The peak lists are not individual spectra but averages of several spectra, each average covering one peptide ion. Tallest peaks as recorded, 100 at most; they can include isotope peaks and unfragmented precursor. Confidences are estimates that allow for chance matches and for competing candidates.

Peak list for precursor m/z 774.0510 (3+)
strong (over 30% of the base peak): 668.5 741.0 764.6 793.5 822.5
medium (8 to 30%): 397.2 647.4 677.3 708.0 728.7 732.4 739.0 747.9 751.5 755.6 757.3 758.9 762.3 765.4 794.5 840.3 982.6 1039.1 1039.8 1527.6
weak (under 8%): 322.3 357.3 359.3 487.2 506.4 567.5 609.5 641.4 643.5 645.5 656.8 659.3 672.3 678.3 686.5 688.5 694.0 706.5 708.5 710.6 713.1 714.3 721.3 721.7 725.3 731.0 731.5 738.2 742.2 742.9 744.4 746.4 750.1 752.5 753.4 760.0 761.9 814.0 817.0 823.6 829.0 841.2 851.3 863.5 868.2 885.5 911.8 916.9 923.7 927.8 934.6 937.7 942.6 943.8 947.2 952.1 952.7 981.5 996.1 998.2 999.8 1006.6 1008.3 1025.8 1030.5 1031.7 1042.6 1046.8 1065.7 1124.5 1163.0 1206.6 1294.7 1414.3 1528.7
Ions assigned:
y3+	357.3
y7++	397.2
y5+	567.5
b6-H2O+	659.3
b6+	677.3
b6+ 13C	678.3
b12++	708.0
y13-NH3++ or y13-H2O++	732.4
y13++	741.0
b13-H2O++	755.6
b13++	764.6
y7+	793.5
y7+ 13C	794.5
y14++	822.5
b7+	840.3
b7+ 13C	841.2
b17++	982.6
b18++	1039.1
b13+	1527.6
b13+ 13C	1528.7
Proposed peptides:
- YASPEEYPFTDNLPEPILPK (confidence 0.90)
Elemental formula: C109H158N22O34 | Calculated monoisotopic mass: 2319.1311 Da | Explained intensity: 47% | Source protein: Chorismate mutase (aro7, O13739) | Position in protein: 76-95 | Order not shown by the fragments: Y1-E6, P8-N12, P14-E15, P16-I17, P19-K20

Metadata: Organism of origin: Schizosaccharomyces pombe. The spectra were recorded with CID fragmentation. Fragment m/z values are accurate only to about 0.5.